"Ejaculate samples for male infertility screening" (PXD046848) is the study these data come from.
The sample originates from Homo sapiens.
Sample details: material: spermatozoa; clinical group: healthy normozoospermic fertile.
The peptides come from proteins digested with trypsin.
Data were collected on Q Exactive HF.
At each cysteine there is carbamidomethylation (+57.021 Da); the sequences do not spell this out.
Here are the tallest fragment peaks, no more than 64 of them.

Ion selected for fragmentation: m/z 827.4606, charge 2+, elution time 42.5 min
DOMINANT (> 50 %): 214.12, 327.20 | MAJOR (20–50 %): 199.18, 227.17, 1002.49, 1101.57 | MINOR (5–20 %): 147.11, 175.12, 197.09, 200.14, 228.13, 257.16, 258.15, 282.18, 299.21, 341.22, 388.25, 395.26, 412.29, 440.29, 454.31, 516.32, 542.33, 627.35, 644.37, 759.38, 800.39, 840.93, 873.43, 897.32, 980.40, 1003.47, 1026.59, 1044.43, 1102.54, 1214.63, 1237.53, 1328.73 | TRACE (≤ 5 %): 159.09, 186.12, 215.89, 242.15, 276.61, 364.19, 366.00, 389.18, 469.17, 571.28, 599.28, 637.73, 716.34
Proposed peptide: VNILLVENDQQLQK
Estimated confidence: 0.99
Calculated mass: 1652.9097 Da; Precursor mass error: -1.9 ppm; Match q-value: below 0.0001; Taxon: Homo sapiens; Precursor neutral mass: 1652.907 Da; Stretches of unproven order: V1-N2, N8-D9, L12-Q13
Peak assignments: {"214.12": "b2", "327.20": "b3", "1101.57": "y9", "227.17": "internal-IL", "1002.49": "y8", "199.18": "internal-IL-CO", "1214.63": "y10", "440.29": "b4", "258.15": "y2-NH3", "147.11": "y1", "873.43": "y7", "341.22": "internal-NIL", "388.25": "y3", "627.35": "y5-NH3", "644.37": "y5", "412.29": "a4", "197.09": "b2-NH3", "516.32": "y4", "299.21": "a3", "257.16": "y2-H2O", "242.15": "internal-QL", "186.12": "a2"}